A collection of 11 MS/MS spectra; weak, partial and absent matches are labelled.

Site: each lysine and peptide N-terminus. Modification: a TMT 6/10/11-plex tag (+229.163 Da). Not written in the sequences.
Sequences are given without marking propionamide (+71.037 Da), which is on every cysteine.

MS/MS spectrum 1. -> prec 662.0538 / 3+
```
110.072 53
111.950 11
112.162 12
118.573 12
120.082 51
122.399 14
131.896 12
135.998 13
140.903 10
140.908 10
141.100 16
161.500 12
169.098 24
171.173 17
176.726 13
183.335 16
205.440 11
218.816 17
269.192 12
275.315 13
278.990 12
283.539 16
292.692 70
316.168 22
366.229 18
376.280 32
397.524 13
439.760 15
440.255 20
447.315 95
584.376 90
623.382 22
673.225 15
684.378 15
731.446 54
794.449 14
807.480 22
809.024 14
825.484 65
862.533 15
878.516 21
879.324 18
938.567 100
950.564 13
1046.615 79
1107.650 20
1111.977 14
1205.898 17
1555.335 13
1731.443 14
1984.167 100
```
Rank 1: FFVTTLPAFFHAK, near certain
Chemical formula: C94[13C]8H148N18[15N]2O20
Explained intensity: 67%
Bond coverage: 8 of 12
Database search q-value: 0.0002
Interpreted peaks: immonium H = 110.072; immonium F = 120.082; internal-PA = 169.098; y3++ = 292.692; internal-PAF = 316.168; y4++ = 366.229; y1 = 376.280; y5++ = 439.760; y2 = 447.315; y3 = 584.376; b3 = 623.382; y4 = 731.446; b5-H2O = 807.480; b5 = 825.484; y5 = 878.516; b6 = 938.567; y7 = 1046.615; p = 1984.167

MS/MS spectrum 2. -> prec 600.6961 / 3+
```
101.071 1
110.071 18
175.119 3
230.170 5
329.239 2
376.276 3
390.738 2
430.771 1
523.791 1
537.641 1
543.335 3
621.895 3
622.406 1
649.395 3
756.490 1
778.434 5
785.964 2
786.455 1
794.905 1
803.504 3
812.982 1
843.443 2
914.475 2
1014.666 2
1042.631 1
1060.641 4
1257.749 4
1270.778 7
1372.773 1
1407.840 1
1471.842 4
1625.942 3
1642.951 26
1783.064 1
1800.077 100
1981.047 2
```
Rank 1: VVDNEGALQLKR, very likely
Chemical formula: C73[13C]8H140N20[15N]2O23
Explained intensity: 59%
Bond coverage: 7 of 11
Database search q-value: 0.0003
Interpreted peaks: immonium Q = 101.071; y1 = 175.119; tag ion = 230.170; b1 = 329.239; b3 = 543.335; y4-NH3 = 756.490; b6 = 843.443; b7 = 914.475; y7 = 1014.666; y9 = 1257.749; y10 = 1372.773; y11 = 1471.842; p = 1800.077

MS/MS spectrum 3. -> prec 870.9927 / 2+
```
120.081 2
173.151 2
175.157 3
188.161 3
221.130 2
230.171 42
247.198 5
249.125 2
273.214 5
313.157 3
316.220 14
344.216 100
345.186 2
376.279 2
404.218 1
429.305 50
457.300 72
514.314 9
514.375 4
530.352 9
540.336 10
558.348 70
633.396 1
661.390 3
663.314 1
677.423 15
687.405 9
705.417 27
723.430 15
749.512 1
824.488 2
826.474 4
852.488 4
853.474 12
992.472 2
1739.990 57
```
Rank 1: CMQLTDFILK, likely
Interpreted peaks: immonium F = 120.081; tag ion = 230.171; y1 = 376.279; b1 = 404.218; b3 = 663.314; y4 = 749.512; b6 = 992.472

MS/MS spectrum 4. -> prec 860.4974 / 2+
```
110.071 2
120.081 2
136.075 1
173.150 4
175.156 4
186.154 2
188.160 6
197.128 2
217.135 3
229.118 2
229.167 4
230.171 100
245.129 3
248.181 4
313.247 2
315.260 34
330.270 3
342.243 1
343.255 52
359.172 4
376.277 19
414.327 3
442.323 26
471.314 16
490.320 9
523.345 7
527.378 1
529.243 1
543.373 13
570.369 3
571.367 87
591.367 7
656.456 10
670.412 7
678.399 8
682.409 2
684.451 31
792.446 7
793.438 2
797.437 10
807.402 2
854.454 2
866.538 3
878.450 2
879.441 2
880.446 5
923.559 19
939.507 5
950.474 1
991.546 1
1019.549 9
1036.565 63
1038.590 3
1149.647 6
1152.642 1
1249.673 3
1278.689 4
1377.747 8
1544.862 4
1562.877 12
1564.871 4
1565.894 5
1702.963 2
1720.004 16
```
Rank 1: IQPNDGPVFFK, near certain
Chemical formula: C76[13C]8H128N16[15N]2O20
Explained intensity: 42%
Bond coverage: 9 of 10
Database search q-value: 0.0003
Interpreted peaks: immonium F = 120.081; tag ion = 230.171; a1 = 315.260; b1 = 343.255; y1 = 376.277; b2 = 471.314; y2 = 523.345; y3 = 670.412; b4 = 682.409; b5 = 797.437; b6 = 854.454; y5 = 866.538; y6 = 923.559; y7 = 1038.590; y8 = 1152.642; y9 = 1249.673; y10 = 1377.747
Looks chimeric with: IVEIPFNSTNK (2+), giving b2 = 442.323; y2 = 490.320; b3 = 571.367; y3 = 591.367; y4 = 678.399; b4 = 684.451; y5 = 792.446; y6 = 939.507; y7 = 1036.565; y8 = 1149.647; y9 = 1278.689

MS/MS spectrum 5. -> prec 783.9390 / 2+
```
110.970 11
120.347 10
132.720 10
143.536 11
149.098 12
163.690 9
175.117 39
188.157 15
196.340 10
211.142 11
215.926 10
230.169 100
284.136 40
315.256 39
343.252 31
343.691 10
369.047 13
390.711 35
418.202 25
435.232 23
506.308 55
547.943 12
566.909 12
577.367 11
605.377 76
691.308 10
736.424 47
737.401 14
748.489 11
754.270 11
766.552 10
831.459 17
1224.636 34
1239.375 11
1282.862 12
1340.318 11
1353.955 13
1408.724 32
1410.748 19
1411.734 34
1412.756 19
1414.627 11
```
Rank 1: IYVMPWIPYR, near certain
Chemical formula: C75[13C]4H116N15[15N]O15S
Explained intensity: 57%
Bond coverage: 6 of 9
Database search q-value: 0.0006
Interpreted peaks: y1 = 175.117; internal-IP = 211.142; tag ion = 230.169; internal-PW = 284.136; a1 = 315.256; b1 = 343.252; y3-NH3 = 418.202; y3 = 435.232; b2 = 506.308; b3 = 605.377; b4 = 736.424; y6 = 831.459; y9 = 1224.636

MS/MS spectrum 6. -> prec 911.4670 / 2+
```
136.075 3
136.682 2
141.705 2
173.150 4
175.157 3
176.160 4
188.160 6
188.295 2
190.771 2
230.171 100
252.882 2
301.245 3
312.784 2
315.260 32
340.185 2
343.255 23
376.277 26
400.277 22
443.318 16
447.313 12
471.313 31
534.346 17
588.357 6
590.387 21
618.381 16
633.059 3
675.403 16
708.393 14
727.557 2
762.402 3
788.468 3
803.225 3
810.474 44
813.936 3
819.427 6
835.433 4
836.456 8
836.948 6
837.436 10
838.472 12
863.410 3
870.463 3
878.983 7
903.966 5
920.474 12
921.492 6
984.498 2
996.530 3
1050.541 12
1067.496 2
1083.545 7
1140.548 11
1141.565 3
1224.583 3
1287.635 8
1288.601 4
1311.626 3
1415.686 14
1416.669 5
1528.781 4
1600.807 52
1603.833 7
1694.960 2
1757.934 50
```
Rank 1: IGAFGYM(+15.99)ECSAK, near certain
Chemical formula: C75[13C]8H130N16[15N]2O23S2
Explained intensity: 65%
Bond coverage: 11 of 11
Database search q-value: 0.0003
Interpreted peaks: immonium Y = 136.075; tag ion = 230.171; a1 = 315.260; b1 = 343.255; y1 = 376.277; b2 = 400.277; a3 = 443.318; y2 = 447.313; b3 = 471.313; y3 = 534.346; a4 = 590.387; b4 = 618.381; b5 = 675.403; y4 = 708.393; a6 = 810.474; y5-H2O = 819.427; y5 = 837.436; b6 = 838.472; y6-CH4SO = 920.474; b8-CH4SO = 1050.541; y9-CH4SO = 1287.635; b9 = 1288.601; b10-CH4SO = 1311.626; y11-CH4SO = 1415.686

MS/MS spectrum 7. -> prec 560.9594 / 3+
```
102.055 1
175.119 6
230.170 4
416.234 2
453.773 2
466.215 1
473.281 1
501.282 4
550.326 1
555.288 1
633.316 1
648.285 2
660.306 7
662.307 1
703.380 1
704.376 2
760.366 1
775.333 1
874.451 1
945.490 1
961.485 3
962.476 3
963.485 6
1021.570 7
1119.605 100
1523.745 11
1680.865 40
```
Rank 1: EGEDDRTVCK, very likely
Chemical formula: C63[13C]8H119N17[15N]2O25S
Explained intensity: 32%
Bond coverage: 5 of 9
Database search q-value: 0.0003
Interpreted peaks: immonium E = 102.055; tag ion = 230.170; b2 = 416.234; y5++ = 453.773; b6++ = 466.215; y2 = 550.326; p-NH3+++ = 555.288; y8++ = 633.316; b4 = 660.306; b5 = 775.333; y6 = 1021.570; p = 1680.865

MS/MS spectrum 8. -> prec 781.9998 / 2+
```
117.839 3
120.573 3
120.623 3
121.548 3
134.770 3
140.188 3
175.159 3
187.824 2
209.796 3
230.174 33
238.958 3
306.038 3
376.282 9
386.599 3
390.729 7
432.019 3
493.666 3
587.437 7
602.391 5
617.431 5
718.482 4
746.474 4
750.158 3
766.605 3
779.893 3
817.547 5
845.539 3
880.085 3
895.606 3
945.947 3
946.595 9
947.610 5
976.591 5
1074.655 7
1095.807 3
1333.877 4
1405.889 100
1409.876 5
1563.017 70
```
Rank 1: KMVEQLK, very likely
Chemical formula: C62[13C]12H130N13[15N]3O17S
Explained intensity: 46%
Bond coverage: 6 of 6
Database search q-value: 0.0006
Interpreted peaks: tag ion = 230.174; y1 = 376.282; b1 = 587.437; y3 = 617.431; b2 = 718.482; y4 = 746.474; b3 = 817.547; y5 = 845.539; b4 = 946.595; y6 = 976.591; b5 = 1074.655; p = 1563.017

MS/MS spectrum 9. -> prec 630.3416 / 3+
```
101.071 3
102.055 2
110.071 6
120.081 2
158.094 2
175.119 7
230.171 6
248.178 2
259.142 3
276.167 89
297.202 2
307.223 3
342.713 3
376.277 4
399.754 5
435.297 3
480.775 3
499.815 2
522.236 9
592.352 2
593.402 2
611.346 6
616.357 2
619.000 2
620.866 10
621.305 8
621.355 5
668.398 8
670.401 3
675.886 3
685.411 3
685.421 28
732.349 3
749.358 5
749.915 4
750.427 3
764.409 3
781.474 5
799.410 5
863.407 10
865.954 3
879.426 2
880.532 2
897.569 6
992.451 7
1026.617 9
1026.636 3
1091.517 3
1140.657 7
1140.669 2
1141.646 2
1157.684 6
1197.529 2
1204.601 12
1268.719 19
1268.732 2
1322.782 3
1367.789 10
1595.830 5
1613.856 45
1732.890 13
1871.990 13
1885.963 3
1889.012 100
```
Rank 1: IRADIVENQVMDTR, near certain
Chemical formula: C76[13C]4H138N23[15N]O26S
Explained intensity: 76%
Bond coverage: 10 of 13
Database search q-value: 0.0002
Interpreted peaks: immonium Q = 101.071; immonium E = 102.055; y1-NH3 = 158.094; y1 = 175.119; tag ion = 230.171; y2-NH3 = 259.142; y2 = 276.167; b5++ = 399.754; y4 = 522.236; y5 = 621.305; b4-NH3 = 668.398; b10-NH3++ = 675.886; b4 = 685.421; y6 = 749.358; b11++ = 749.915; b5-NH3 = 781.474; y7 = 863.407; b6 = 897.569; y8 = 992.451; b7 = 1026.617; y9 = 1091.517; b8 = 1140.657; y10 = 1204.601; b9 = 1268.719; b10 = 1367.789; b12-H2O = 1595.830; b12 = 1613.856; p = 1889.012

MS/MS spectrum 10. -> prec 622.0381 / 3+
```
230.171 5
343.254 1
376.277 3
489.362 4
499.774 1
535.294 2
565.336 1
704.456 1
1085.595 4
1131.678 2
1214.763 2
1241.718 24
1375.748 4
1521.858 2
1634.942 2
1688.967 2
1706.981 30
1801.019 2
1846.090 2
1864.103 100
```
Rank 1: LSNKTEEDIK, very likely
Chemical formula: C73[13C]12H145N16[15N]3O26
Explained intensity: 62%
Bond coverage: 4 of 9
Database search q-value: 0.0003
Interpreted peaks: tag ion = 230.171; b1 = 343.254; y1 = 376.277; y2 = 489.362; b6 = 1131.678; b8 = 1375.748; y9 = 1521.858; p = 1864.103

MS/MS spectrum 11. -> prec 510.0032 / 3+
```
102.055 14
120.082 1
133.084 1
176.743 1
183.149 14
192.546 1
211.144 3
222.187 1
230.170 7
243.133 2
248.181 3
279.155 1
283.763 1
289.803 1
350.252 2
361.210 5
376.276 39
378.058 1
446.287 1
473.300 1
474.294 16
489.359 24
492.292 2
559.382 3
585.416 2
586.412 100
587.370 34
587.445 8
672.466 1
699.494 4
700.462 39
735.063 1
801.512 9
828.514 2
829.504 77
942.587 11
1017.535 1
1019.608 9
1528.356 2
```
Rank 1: MLLLELPIK, near certain
Chemical formula: C67[13C]8H132N12[15N]2O16S
Explained intensity: 83%
Bond coverage: 7 of 8
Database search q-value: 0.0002
Interpreted peaks: immonium E = 102.055; internal-LP-CO = 183.149; internal-LP = 211.144; tag ion = 230.170; internal-LE = 243.133; y4++ = 350.252; b1 = 361.210; y1 = 376.276; b2 = 474.294; y2 = 489.359; a3 = 559.382; y3 = 586.412; a4 = 672.466; y4 = 699.494; b4 = 700.462; a5 = 801.512; b5 = 829.504; b6 = 942.587

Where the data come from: Taxonomy: Mus musculus. The digestion used trypsin. Measurements were performed with LTQ Orbitrap Velos as the instrument. Fragment m/z values are singly charged equivalents where a charge could be assigned, and as recorded otherwise.